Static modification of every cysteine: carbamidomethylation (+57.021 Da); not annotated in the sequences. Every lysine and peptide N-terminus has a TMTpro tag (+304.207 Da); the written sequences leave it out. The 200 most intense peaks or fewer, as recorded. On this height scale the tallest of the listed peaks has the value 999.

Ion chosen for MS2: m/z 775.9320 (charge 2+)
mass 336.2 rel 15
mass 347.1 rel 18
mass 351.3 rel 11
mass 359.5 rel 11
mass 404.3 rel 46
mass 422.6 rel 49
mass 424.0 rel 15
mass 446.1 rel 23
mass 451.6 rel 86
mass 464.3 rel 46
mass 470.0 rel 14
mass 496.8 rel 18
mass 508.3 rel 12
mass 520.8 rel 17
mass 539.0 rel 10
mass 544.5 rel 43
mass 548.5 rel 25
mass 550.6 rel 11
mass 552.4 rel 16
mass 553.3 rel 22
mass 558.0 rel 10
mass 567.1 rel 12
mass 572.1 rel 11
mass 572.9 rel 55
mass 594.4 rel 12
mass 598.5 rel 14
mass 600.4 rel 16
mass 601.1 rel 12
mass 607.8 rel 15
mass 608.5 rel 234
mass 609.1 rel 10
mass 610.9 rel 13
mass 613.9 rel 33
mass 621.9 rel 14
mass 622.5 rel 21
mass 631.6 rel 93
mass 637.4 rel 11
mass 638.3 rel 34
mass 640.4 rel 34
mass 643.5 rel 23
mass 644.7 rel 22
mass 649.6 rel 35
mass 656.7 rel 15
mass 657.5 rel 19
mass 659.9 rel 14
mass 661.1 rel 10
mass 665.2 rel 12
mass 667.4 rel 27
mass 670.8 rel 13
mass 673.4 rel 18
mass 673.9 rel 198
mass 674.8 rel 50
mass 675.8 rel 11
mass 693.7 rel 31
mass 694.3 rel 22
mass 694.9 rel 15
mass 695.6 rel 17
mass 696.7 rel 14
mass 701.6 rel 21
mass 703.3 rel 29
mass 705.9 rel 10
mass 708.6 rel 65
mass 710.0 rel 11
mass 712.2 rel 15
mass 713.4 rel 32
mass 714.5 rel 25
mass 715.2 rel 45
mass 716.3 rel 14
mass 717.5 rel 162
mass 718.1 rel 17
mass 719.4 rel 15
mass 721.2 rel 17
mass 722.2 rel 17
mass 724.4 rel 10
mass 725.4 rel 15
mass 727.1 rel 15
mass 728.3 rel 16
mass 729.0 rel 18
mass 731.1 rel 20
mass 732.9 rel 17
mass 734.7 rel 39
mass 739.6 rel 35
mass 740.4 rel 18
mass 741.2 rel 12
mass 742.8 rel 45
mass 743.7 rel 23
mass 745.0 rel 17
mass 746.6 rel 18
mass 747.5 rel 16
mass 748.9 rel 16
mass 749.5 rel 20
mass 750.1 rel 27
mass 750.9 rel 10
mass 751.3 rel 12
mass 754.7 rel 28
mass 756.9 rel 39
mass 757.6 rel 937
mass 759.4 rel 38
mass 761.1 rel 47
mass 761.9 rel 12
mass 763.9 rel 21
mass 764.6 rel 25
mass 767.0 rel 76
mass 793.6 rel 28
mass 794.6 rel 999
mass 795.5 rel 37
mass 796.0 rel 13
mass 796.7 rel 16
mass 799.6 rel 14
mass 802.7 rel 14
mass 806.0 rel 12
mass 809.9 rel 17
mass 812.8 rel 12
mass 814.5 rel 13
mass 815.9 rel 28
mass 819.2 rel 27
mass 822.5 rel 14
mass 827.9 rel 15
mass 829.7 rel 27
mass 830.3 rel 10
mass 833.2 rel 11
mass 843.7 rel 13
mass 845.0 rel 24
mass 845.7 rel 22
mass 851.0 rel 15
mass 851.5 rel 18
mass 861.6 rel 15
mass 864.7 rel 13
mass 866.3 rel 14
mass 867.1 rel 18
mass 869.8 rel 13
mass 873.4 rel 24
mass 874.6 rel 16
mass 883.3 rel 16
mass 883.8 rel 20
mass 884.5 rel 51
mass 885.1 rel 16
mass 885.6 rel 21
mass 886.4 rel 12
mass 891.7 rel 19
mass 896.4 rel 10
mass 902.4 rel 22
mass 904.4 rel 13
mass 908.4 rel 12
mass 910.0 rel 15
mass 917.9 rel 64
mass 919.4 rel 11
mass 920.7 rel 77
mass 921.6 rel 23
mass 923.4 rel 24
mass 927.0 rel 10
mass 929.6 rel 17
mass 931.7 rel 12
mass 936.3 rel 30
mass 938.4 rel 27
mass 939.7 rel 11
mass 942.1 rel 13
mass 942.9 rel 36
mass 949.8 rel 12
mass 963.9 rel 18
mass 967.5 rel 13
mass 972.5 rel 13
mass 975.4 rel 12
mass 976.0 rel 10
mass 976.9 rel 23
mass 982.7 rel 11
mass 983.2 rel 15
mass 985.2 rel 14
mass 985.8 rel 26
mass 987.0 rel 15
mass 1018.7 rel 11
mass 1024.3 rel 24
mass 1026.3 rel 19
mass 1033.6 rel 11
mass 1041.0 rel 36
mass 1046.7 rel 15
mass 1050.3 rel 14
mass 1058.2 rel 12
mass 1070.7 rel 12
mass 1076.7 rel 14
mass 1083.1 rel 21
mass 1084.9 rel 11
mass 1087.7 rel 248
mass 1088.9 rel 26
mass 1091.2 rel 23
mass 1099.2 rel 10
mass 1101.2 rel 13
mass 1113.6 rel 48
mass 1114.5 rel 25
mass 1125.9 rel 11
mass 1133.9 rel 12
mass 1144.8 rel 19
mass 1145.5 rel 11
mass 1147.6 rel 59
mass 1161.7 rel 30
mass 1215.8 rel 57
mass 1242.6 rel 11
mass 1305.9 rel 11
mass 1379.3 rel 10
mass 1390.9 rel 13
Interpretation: VQVYPPVGAMSV, probability 0.99
Modified residues: only the fixed ones; Molecular formula: C65[13C]7H116N14[15N]2O19S; Mass error: -0.3 ppm; Explained intensity: 36%; Bonds covered: 5 of 11; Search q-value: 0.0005; Protein: S-arrestin (Sag, P20443); Cleavage: one end was not made by the enzyme; Order not shown by the fragments: Q2-V3, P5-V7, G8-A9, M10-V12
Peak assignments:
  794.6 b4
  757.6 y8
  1087.7 b7
  631.6 b3
  1147.6 y11
  1215.8 b9
  404.3 b1
  464.3 y5
  795.5 b4 13C
  902.4 y9-H2O

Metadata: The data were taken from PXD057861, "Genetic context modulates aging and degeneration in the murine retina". In terms of species, the sample is from Mus musculus. Protein digestion was performed with trypsin. Fragmentation: CID; instrument: Orbitrap Eclipse. MS2 resolution: low (0.5 m/z tolerance).